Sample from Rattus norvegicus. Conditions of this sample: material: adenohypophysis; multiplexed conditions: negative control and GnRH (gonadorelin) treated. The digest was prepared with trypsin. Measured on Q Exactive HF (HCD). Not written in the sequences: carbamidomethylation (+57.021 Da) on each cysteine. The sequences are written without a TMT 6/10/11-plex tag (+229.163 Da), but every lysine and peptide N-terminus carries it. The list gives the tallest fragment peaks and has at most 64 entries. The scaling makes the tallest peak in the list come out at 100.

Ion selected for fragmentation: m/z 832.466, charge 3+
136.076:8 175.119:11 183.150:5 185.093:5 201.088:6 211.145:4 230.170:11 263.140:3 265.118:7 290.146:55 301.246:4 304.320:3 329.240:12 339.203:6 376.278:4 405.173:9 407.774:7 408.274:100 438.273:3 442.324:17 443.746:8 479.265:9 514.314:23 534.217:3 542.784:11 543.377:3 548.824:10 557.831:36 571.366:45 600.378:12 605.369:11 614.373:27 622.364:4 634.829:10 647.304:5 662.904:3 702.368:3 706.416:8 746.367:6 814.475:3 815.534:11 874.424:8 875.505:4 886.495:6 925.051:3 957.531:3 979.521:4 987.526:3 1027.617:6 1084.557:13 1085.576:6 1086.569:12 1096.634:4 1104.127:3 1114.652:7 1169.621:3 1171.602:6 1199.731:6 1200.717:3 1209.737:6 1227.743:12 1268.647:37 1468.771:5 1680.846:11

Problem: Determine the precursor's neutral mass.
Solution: 2494.376 Da, found by subtracting 1.00728 from the m/z and multiplying the difference by 3.

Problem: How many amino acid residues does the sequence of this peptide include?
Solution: It has 18 residues.

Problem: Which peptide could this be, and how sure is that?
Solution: KLDPDSIPSPIQVIEN[+0.9840]DR
Conf.: almost certain
Runners-up: none found

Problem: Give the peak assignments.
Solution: {"y1": 175.12, "y2": 290.15, "y3": 405.17, "y4": 534.22, "y5": 647.30, "y6": 746.37, "y7": 874.42, "y8": 987.53, "y9": 1084.56, "y9^2+": 542.78, "y10": 1171.60, "y11": 1268.65, "y11^2+": 634.83, "y13": 1468.77, "y15": 1680.85, "b3": 815.53, "b3^2+": 408.27, "b5": 1027.62, "b5^2+": 514.31, "b6": 1114.65, "b6^2+": 557.83, "b7": 1227.74, "b7^2+": 614.37, "b8^2+": 662.90, "b9^2+": 706.42, "b12^2+": 875.51, "b13^2+": 925.05, "b6-H2O": 1096.63, "b6-H2O^2+": 548.82, "b7-H2O": 1209.74, "b7-H2O^2+": 605.37, "int. IP-CO": 183.15, "int. PS": 185.09, "int. IP": 211.15, "int. PIQ": 339.20, "int. PIQV": 438.27, "whole tag": 230.17}

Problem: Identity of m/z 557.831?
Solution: Peak at m/z 557.831, assigned b6^2+: the first 6 residues (KLDPDS), charge 2+.

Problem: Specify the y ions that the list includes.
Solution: y1, y2, y3, y4, y5, y6, y7, y8, y9, y10, y11, y13 and y15.

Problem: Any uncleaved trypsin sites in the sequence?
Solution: Yes: after K1 (1 in all).

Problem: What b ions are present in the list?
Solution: b3, b5, b6, b7, b8, b9, b12 and b13.